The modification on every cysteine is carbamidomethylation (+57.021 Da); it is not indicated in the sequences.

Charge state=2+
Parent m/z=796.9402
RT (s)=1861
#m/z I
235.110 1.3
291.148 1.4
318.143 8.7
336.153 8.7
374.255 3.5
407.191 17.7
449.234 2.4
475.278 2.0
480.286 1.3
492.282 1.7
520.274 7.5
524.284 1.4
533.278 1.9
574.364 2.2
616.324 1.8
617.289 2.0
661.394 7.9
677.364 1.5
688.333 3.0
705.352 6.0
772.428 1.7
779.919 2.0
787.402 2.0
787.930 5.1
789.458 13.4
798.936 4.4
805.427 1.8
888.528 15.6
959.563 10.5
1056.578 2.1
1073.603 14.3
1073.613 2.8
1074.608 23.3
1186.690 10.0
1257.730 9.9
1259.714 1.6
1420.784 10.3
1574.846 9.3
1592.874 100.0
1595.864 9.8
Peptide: ATYAINAVQSSLAKR 0.99
Calculated mass: 1591.8682 Da; Matched intensity: 80%; Bonds covered: 10 of 14; Source protein: TonB accessory protein exbB (exbB, A0A0H3CAE9); Protein positions: 185-199; Species: Caulobacter vibrioides; Neutral mass: 1591.866 Da
Annotated peaks:
m/z 374.255: y3 +AKR
m/z 574.364: y5 +SL
m/z 661.394: y6 +S
m/z 789.458: y7 +Q
m/z 888.528: y8 +V
m/z 959.563: y9 +A
m/z 480.286: y9^2
m/z 1073.603: y10 +N
m/z 1186.690: y11 +I
m/z 1257.730: y12 +A
m/z 1420.784: y13 +Y
m/z 336.153: b3 +ATY
m/z 407.191: b4 +A
m/z 520.274: b5 +I
m/z 705.352: b7 +NA
m/z 772.428: y7-17
m/z 1056.578: y10-17
m/z 318.143: b3-18
m/z 617.289: b6-17
m/z 688.333: b7-17
m/z 787.402: b8-17
m/z 492.282: a5
m/z 677.364: a7
m/z 787.930: p-18^2
m/z 1592.874: p

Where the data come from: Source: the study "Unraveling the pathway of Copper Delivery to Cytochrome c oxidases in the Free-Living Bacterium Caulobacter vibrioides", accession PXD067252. The sample is from Caulobacter vibrioides NA1000. Sample conditions: strain: NA1000; material: whole cells. The enzyme used for digestion was trypsin. Source instrument: timsTOF Pro.